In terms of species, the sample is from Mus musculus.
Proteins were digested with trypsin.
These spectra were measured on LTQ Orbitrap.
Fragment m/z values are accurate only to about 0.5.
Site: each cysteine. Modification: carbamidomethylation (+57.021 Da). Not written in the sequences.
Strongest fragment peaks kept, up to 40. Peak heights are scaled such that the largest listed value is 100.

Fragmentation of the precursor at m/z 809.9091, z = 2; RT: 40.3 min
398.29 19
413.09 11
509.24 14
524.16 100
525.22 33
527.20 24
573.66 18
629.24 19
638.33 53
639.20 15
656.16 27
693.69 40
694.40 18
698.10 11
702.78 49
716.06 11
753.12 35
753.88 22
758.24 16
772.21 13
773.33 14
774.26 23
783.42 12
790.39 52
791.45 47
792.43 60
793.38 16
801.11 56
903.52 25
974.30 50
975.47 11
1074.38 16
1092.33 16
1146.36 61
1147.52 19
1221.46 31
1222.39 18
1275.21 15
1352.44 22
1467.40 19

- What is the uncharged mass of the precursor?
  1617.804 Da, from (m/z − 1.00728) × 2.

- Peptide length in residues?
  Its length is 14 residues.

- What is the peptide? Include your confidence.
  LTEEGDALK[Label:13C(6)]EEMNK[Label:13C(6)], confident, 99%

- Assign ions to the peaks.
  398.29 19 y3
413.09 11 ?
509.24 14 y4-H2O
524.16 100 ?
525.22 33 ?
527.20 24 y4
573.66 18 y10^2+
629.24 19 y11-H2O^2+
638.33 53 y11^2+
639.20 15 ?
656.16 27 y5
693.69 40 ?
694.40 18 ?
698.10 11 b7-H2O
702.78 49 y12^2+
716.06 11 b7
753.12 35 y13^2+
753.88 22 ?
758.24 16 ?
772.21 13 y6-H2O
773.33 14 y6-NH3
774.26 23 ?
783.42 12 ?
790.39 52 y6
791.45 47 ?
792.43 60 ?
793.38 16 ?
801.11 56 parent-H2O^2+
903.52 25 y7
974.30 50 y8
975.47 11 y8 13C
1074.38 16 b10-H2O
1092.33 16 b10
1146.36 61 y10
1147.52 19 y10 13C
1221.46 31 b11
1222.39 18 b11 13C
1275.21 15 ?
1352.44 22 b12
1467.40 19 ?

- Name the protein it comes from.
  A-kinase anchor protein 12 (Akap12, Q9WTQ5), residues 1653 to 1666.

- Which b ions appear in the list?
  b7, b10, b11 and b12.

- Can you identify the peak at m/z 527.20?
  m/z 527.20 = y4; the last 4 residues (EMNK), charge 1+.